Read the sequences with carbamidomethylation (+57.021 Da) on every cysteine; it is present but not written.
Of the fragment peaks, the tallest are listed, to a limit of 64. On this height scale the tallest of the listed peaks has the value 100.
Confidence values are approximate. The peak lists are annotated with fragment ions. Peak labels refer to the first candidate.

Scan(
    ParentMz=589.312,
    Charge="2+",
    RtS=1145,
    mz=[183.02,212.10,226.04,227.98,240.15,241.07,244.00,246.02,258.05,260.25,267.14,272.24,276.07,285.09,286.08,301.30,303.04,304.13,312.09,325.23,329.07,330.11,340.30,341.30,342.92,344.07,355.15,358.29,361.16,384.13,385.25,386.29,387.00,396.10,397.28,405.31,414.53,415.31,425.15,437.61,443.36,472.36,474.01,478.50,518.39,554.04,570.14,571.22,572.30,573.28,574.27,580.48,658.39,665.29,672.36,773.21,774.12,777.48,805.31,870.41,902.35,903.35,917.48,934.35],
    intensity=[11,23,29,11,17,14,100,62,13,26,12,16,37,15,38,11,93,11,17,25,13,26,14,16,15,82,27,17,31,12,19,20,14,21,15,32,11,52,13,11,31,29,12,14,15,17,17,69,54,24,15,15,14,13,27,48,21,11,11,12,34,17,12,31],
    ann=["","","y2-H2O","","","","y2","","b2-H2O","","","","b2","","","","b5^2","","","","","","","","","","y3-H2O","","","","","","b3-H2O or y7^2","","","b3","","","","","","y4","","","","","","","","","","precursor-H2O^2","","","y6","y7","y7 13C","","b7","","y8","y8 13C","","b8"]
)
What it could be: {"M(+15.99)KETVTVEPK": 0.99}
Mods: oxidation on M1
Elemental formula: C50H88N12O18S
Theoretical neutral mass: 1176.6060 Da
Intensity explained: 36%
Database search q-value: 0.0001
Order not shown by the fragments: M1-K2, P9-K10

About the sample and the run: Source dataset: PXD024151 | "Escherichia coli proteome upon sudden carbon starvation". Organism of origin: Escherichia coli. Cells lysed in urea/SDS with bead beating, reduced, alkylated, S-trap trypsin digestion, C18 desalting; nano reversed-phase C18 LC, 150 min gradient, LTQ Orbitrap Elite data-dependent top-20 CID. Conditions of this sample: material: cells. Proteolytic enzyme: trypsin. Instrument = LTQ Orbitrap Elite; fragmentation = CID. The fragment scans are low resolution (about ±0.5 m/z).